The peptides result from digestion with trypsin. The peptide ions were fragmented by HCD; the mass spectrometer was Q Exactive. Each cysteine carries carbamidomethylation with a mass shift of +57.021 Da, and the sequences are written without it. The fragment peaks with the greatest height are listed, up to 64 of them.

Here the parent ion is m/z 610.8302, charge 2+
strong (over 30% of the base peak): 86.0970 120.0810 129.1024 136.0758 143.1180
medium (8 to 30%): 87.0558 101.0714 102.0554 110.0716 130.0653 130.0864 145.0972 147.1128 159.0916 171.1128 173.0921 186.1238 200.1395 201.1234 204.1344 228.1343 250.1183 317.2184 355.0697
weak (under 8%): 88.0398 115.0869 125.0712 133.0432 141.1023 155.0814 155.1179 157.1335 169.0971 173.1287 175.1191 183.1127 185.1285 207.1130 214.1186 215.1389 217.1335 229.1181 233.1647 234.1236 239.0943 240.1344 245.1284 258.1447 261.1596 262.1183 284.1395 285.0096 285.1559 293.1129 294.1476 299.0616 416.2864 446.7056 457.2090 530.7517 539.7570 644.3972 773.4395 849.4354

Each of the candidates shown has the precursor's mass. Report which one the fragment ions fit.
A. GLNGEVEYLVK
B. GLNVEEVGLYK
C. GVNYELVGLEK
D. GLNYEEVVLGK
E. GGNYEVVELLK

D, that is, GLNYEEVVLGK.

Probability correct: 99%
Annotated peaks: 86.0970: immonium L/I, 87.0558: immonium N, 102.0554: immonium E, 129.1024: y1-H2O, 130.0864: y1-NH3, 136.0758: immonium Y, 143.1180: a2, 147.1128: y1, 171.1128: b2, 186.1238: y2-H2O, 204.1344: y2, 285.1559: b3, 317.2184: y3, 416.2864: y4, 644.3972: y6, 773.4395: y7